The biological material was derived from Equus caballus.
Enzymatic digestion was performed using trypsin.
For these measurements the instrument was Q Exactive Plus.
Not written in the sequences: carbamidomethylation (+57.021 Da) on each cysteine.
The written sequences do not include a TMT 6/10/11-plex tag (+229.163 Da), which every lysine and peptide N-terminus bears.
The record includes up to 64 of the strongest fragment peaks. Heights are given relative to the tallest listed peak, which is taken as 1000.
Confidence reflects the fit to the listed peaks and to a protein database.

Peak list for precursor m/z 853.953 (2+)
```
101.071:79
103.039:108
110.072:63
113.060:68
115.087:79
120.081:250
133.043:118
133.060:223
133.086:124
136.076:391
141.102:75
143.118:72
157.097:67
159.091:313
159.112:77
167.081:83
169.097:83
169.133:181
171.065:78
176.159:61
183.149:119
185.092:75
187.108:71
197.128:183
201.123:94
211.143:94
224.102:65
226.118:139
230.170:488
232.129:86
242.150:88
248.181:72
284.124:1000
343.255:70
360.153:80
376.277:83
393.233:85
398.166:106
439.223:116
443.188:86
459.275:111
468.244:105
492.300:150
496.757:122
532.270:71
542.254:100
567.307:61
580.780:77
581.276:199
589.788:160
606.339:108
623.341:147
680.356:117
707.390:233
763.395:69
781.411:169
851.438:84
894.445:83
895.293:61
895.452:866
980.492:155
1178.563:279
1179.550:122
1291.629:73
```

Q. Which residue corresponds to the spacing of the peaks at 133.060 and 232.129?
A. Gap of 99.069 observed, consistent with residue mass 99.068 for valine (V).

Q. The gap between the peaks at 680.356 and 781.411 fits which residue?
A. The match is threonine (T): gap 101.055, residue mass 101.048.

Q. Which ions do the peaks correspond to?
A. 133.060 -> y1+ +N; 232.129 -> y2+ +V; 393.233 -> b1+ +Y; 492.300 -> b2+ +V; 623.341 -> b3+ +M; 680.356 -> b4+ +G; 781.411 -> b5+ +T; 895.452 -> b6+ +N; 1178.563 -> b9+ +PAD; 763.395 -> b5-H2O+; 284.124 -> int(PAD); 398.166 -> int(NPAD); 136.076 -> Imm-Y; 230.170 -> tag ion

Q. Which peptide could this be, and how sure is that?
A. YVMGTNPADLLAVN [99%]

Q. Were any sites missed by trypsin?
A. None were missed.

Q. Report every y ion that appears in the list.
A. y1 and y2.

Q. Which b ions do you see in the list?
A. b1, b2, b3, b4, b5, b6 and b9.